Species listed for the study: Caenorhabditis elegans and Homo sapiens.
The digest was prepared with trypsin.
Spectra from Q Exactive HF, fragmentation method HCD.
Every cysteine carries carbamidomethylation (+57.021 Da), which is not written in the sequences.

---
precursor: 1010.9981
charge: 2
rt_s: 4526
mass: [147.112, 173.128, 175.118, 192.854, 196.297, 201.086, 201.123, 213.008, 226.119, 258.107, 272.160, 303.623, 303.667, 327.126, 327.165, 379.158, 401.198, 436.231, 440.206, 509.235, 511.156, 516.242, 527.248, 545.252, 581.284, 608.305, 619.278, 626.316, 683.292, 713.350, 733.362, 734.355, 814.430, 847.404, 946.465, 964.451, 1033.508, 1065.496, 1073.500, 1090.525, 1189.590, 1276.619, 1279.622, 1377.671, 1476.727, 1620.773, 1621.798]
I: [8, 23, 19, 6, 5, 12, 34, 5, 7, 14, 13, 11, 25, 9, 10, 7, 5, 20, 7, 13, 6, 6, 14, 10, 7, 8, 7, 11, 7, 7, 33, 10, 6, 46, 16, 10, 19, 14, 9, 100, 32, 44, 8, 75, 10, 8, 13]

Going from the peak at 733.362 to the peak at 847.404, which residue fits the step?
The residue mass of asparagine (N) is 114.043, which matches the gap of 114.042.

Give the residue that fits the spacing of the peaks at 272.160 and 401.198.
Subtraction gives 129.038, which matches the residue mass of glutamate (E) (129.043).

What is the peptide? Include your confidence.
SLAEGSVTSVGSVNPAENFR, probability 99%

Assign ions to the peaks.
175.118 = y1 | 436.231 = y3 | 733.362 = y6 | 847.404 = y7 | 946.465 = y8 | 1033.508 = y9 | 1090.525 = y10 | 1189.590 = y11 | 1276.619 = y12 | 1377.671 = y13 | 1476.727 = y14 | 1620.773 = y16 | 201.123 = b2 | 272.160 = b3 | 401.198 = b4 | 545.252 = b6 | 619.278 = y5-NH3 | 1073.500 = y10-NH3 | 440.206 = b5-H2O | 527.248 = b6-H2O | 626.316 = b7-H2O | 173.128 = a2 | 201.086 = int. AE | 258.107 = int. AEG

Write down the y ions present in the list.
y1, y3, y6, y7, y8, y9, y10, y11, y12, y13, y14 and y16.

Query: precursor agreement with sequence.
Theoretical m/z = 1011.0004, thus error = -2.2 ppm.

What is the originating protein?
X-ray repair cross-complementing protein 5 (XRCC5, P13010, Homo sapiens), residues 580 to 599.